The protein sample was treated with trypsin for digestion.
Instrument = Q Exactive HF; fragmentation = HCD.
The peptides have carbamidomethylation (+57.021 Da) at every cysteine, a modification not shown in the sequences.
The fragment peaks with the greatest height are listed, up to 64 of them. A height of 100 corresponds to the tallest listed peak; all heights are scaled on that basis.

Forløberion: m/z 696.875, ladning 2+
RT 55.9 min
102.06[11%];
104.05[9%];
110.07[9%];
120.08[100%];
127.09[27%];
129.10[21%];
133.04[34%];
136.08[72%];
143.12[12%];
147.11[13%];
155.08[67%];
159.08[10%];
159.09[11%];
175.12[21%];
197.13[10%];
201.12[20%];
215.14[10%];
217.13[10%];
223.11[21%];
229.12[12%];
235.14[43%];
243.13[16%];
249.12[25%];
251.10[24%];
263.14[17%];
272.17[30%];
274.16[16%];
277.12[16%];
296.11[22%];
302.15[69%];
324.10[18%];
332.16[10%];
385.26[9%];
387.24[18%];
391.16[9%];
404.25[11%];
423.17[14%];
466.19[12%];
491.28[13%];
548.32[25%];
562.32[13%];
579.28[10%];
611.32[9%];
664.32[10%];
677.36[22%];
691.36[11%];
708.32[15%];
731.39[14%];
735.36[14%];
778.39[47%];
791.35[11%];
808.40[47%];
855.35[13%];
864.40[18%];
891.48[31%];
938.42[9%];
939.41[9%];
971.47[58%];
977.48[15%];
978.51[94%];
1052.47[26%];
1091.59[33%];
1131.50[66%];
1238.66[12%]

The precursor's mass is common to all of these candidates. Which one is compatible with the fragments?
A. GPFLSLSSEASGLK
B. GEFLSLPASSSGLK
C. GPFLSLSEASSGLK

The peptide is GPFLSLSEASSGLK (C).

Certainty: 99%
Explained peaks:
imm. E 102.06
imm. F 120.08
a2 127.09
y1-H2O 129.10
y1 147.11
b2 155.08
internal AS 159.08
internal LS 201.12
a3 274.16
b3 302.15
y4 404.25
y5 491.28
y6 562.32
y7 691.36
y8 778.39
y9 891.48
y10 978.51
y11 1091.59
y12 1238.66
Further peaks fit a co-eluting peptide: FENFM[+15.9949]ELMCR (2+), giving y1 175.12, b2 277.12, b3 391.16, y3 466.19, y4 579.28, y5 708.32, y6 855.35